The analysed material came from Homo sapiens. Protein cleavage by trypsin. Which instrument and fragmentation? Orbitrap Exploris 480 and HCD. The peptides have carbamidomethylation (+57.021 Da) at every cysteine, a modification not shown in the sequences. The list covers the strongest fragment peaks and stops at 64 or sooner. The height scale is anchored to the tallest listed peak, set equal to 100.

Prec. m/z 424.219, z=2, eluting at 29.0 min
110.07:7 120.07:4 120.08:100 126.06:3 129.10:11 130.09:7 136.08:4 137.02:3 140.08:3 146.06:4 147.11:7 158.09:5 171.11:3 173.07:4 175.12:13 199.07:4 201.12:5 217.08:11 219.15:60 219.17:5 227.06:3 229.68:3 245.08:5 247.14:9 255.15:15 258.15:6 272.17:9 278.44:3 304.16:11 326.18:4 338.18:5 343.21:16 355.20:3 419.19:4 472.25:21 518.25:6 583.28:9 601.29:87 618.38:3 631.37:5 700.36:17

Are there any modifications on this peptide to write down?
No modification to report.

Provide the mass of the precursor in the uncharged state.
846.423 Da, obtained as 2 × (m/z − 1.00728).

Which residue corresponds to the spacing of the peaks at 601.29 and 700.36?
Delta = 99.07; match: valine (V) (residue mass 99.07).

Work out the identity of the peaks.
175.12 (y1), 272.17 (y2), 343.21 (y3), 472.25 (y4), 601.29 (y5), 700.36 (y6), 247.14 (b2), 158.09 (y1-NH3), 255.15 (y2-NH3), 326.18 (y3-NH3), 583.28 (y5-H2O), 219.15 (a2), 120.08 (Imm-F)

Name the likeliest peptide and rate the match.
FVEEAPR
Est. probability: 99%
Other candidates: none close

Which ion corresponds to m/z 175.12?
m/z 175.12 represents y1, namely the last residue (R), charge 1+.

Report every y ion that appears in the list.
y1, y2, y3, y4, y5 and y6.